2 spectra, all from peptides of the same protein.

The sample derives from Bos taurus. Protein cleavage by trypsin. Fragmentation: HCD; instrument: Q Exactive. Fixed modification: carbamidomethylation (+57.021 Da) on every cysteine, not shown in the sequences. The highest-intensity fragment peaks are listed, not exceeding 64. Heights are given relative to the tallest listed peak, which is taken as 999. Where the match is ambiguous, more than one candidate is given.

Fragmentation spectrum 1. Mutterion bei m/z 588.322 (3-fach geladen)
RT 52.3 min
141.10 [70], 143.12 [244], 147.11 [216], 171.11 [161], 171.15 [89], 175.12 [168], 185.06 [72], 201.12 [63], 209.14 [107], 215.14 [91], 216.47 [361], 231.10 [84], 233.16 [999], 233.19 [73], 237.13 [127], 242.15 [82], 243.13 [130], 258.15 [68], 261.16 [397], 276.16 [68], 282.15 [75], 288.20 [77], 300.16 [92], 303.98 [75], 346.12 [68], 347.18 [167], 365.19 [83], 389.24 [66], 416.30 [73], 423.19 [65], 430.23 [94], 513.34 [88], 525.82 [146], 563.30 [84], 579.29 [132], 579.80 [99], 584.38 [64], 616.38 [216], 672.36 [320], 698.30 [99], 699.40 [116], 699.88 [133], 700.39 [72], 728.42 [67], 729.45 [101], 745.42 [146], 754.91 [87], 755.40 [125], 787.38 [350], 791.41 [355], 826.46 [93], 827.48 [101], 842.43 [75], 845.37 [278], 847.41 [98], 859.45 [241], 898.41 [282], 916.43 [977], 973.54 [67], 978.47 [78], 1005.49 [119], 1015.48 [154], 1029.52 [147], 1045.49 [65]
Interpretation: HVQPTLDLNEAELRK - 99%
Interpreted peaks:
mz,ion
147.11,y1
209.14,a2
237.13,b2
282.15,b5(2+)
347.18,b3-18
365.19,b3
416.30,y3
430.23,y7(2+)
563.30,b5
616.38,y5
699.88,y12(2+)
745.42,y6
754.91,y13-18(2+)
755.40,y13-17(2+)
791.41,b7
842.43,y7-17
Probable co-eluting peptide: FLEDGPELEK, 2+, precursor 588.79. Ions: b2 261.16, y2 276.16, y6 672.36, y7 787.38, y8 916.43, y9 1029.52

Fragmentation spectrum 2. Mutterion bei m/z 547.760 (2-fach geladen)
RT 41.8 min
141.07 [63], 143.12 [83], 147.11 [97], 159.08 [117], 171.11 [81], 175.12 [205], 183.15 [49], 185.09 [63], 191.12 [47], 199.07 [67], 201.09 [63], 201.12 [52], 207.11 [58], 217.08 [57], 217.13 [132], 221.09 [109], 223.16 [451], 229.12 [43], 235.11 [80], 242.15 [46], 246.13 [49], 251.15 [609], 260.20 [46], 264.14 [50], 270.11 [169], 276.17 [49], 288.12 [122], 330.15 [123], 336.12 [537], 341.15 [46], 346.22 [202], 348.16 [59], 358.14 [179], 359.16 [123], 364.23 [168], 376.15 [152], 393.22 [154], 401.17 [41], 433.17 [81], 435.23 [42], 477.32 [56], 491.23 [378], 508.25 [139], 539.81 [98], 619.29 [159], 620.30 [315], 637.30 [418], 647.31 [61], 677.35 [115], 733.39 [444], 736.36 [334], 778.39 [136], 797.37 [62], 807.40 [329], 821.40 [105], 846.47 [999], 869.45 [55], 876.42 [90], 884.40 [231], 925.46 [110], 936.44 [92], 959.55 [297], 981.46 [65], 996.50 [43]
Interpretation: ASEAVEDAFR - 99%
Interpreted peaks:
mz,ion
141.07,b2-18
159.08,b2
175.12,y1
270.11,b3-18
288.12,b3
341.15,b4-18
359.16,b4
393.22,y3
491.23,y4-17
508.25,y4
619.29,y5-18
637.30,y5
736.36,y6
807.40,y7
936.44,y8

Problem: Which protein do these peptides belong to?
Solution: Chondroitin sulfate proteoglycan 4 (CSPG4, F1MY84).